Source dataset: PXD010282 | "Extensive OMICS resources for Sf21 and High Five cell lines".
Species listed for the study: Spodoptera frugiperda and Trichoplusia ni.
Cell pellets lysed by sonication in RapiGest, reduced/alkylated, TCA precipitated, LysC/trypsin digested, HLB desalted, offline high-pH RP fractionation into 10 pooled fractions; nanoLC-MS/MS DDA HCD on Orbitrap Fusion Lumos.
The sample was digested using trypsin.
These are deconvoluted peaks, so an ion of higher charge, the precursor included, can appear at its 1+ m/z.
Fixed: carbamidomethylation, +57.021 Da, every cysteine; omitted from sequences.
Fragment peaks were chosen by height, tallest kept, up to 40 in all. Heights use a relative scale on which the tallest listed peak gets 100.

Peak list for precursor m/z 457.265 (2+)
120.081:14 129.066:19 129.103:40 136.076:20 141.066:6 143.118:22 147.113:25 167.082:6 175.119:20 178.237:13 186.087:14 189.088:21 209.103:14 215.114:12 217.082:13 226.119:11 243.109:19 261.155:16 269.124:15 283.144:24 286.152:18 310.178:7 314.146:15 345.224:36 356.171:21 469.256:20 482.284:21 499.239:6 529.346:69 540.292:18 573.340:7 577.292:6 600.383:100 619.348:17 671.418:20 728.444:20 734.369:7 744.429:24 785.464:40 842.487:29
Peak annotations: 175.119 is y1 +R, 345.224 is y3 +GL, 529.346 is y5 +AL, 600.383 is y6 +A, 671.418 is y7 +A, 728.444 is y8 +G, 785.464 is y9 +G, 842.487 is y10 +G, 129.066 is b2 +AG, 186.087 is b3 +G, 243.109 is b4 +G, 314.146 is b5 +A, 215.114 is a4, 286.152 is a5
Proposed sequence: AGGGAAALGLR
Confidence in the match: very strong
Alternatives: none
Mods: none | Molecular formula: C38H68N14O12 | Monoisotopic mass: 912.5141 Da | Intensity explained: 51% | Bonds covered: 8 of 10 | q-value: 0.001 | Protein match: Beta-1-syntrophin (LOC113497148, A0A7E5VVP0)